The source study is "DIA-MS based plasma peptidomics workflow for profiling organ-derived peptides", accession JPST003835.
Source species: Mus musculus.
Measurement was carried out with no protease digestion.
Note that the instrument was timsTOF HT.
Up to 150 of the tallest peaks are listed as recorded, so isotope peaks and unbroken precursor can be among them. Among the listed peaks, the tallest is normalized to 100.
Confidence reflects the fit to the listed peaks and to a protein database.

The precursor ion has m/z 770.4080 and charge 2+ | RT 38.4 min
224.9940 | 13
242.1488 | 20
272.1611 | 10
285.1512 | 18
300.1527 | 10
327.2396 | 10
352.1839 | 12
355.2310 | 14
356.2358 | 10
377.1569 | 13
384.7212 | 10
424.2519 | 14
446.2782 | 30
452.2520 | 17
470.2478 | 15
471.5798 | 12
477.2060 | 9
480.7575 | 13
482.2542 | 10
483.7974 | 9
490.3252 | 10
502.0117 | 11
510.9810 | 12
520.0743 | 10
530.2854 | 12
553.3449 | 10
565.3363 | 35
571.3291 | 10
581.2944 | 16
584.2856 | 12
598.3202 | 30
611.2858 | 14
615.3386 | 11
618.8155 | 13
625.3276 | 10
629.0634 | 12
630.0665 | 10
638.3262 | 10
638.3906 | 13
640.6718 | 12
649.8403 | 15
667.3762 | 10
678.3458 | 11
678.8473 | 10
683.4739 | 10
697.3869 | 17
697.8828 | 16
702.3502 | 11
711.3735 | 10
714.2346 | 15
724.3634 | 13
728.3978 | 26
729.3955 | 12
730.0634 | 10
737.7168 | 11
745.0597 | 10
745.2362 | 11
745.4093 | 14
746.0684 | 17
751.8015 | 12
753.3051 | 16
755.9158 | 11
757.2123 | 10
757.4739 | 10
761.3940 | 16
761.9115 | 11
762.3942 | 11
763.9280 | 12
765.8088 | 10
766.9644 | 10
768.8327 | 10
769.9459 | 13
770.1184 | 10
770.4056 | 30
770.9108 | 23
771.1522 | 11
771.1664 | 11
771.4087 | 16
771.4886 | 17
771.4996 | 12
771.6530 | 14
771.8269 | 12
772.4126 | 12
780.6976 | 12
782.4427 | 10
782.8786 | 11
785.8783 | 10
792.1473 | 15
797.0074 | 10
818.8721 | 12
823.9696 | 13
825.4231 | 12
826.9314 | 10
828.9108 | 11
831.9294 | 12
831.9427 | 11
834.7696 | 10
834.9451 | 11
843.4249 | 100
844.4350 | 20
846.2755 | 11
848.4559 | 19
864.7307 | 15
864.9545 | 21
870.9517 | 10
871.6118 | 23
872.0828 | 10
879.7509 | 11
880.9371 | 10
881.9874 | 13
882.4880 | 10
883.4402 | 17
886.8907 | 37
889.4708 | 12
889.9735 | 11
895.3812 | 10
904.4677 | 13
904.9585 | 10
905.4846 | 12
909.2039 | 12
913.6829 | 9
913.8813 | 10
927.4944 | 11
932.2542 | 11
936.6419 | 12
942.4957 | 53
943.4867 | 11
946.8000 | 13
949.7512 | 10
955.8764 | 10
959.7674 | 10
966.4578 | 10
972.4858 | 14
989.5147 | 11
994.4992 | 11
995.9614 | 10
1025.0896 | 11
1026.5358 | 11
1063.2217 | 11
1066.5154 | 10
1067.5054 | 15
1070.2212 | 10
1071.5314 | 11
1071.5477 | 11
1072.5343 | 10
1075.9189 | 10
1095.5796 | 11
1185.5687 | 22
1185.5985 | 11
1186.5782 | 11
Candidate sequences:
#1 ALGLNEVDYKFGLT - 99%
Calculated monoisotopic mass: 1538.7981 Da | Precursor error: +2.2 ppm | Matched intensity: 31% | Cleavages seen: 8 of 13 | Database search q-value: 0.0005 | Protein: Unconventional myosin-VI (Myo6, Q64331) | Taxon: Mus musculus | Precursor neutral mass: 1538.801 Da
Interpreted peaks:
m/z 843.4249: y(7)
m/z 942.4957: y(8)
m/z 565.3363: y(5)
m/z 598.3202: b(6)
m/z 446.2782: internal KFGL
m/z 770.4056: precursor(2+)
m/z 728.3978: y(6)
m/z 770.9108: precursor(2+)+i
m/z 1185.5687: y(10)
m/z 242.1488: b(3)
m/z 844.4350: y(7)+i
m/z 452.2520: b(5)-17
m/z 697.3869: b(7)
m/z 761.3940: precursor-18(2+)
m/z 771.4087: precursor(2+)+2i
m/z 581.2944: b(6)-17
m/z 649.8403: y(11)(2+)
m/z 355.2310: b(4)
m/z 825.4231: y(7)-18
m/z 729.3955: y(6)+i
m/z 584.2856: y(10)-18(2+)
m/z 702.3502: b(13)-17(2+)
m/z 1071.5314: y(9)
m/z 1186.5782: y(10)+i
m/z 678.3458: y(12)(2+)
m/z 1072.5343: y(9)+i
m/z 272.1611: y(3)-18
m/z 711.3735: y(6)-17
m/z 678.8473: y(12)(2+)+i
m/z 327.2396: a(4)